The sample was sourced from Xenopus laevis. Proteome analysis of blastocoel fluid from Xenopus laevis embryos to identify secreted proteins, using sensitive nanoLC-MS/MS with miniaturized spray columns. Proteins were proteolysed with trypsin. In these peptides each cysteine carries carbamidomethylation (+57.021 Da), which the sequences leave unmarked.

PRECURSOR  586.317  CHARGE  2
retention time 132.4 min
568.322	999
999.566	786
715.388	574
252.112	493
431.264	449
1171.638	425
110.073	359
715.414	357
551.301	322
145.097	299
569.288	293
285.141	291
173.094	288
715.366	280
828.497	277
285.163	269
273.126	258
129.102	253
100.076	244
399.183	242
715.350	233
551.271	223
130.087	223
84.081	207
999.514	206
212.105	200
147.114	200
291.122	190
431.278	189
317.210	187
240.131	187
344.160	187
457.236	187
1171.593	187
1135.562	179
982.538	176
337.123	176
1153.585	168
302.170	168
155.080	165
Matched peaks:
mz,ion
147.114,y1
317.210,y3
431.264,y4
568.322,y5
715.388,y6
828.497,y7
999.514,y9
173.094,b2
344.160,b4
457.236,b5
129.102,y1-H2O
130.087,y1-NH3
551.301,y5-NH3
982.538,y9-NH3
155.080,b2-H2O
212.105,b3-H2O
145.097,a2
1171.638,parent
252.112,HN internal
399.183,FHN internal
84.081,immonium K-NH3
110.073,immonium H
Ranking:
1. ATGNLFHNGLK (99%)
Calculated mass: 1170.6146 Da
Cleavages seen: 7 of 10
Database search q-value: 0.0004
Observed mass: 1170.619 Da
Residues the ladder does not order: A1-T2, G3-N4, G9-L10